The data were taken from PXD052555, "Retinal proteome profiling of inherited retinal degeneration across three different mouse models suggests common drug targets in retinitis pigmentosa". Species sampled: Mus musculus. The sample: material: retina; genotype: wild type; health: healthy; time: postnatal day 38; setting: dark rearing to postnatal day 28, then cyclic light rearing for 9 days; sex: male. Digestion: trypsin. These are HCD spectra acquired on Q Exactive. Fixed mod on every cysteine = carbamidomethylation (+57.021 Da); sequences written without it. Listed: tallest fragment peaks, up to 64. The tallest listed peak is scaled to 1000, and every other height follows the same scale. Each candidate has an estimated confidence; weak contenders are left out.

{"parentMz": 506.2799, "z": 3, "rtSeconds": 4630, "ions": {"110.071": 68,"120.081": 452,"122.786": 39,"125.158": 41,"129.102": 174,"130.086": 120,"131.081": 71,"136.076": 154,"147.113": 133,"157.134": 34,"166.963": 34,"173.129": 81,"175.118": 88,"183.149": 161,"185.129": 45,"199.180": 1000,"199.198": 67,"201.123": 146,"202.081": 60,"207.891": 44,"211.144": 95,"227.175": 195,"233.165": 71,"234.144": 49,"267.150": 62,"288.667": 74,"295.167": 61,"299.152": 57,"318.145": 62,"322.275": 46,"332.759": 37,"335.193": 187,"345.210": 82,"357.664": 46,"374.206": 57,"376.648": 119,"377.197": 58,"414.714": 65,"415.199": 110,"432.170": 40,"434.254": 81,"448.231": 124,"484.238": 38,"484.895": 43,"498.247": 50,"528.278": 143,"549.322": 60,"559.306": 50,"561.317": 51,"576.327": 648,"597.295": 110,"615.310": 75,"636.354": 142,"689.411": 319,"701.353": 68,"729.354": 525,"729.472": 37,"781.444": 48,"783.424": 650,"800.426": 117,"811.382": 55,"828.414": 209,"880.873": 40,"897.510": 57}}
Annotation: {"147.11": "y1 +K", "434.25": "y3 +MR", "576.33": "y5 +AA", "288.67": "y5(2+)", "689.41": "y6 +L", "345.21": "y6(2+)", "528.28": "b4", "615.31": "b5 +S", "729.35": "b6 +N", "828.41": "b7 +V", "414.71": "b7(2+)", "129.10": "y1-H2O", "130.09": "y1-NH3", "559.31": "y5-NH3", "597.30": "b5-H2O", "299.15": "b5-H2O(2+)", "701.35": "a6", "800.43": "a7"}
First choice: REELSNVLAAMRK (secure)
PTMs: none; Calculated mass: 1515.8191 Da; Protein's organism: Mus musculus
Another precursor seems to contribute: LIFSTITSK [z=2] - b2 227.18, y2 234.14, y3 335.19, y5 549.32, y6 636.35, y7 783.42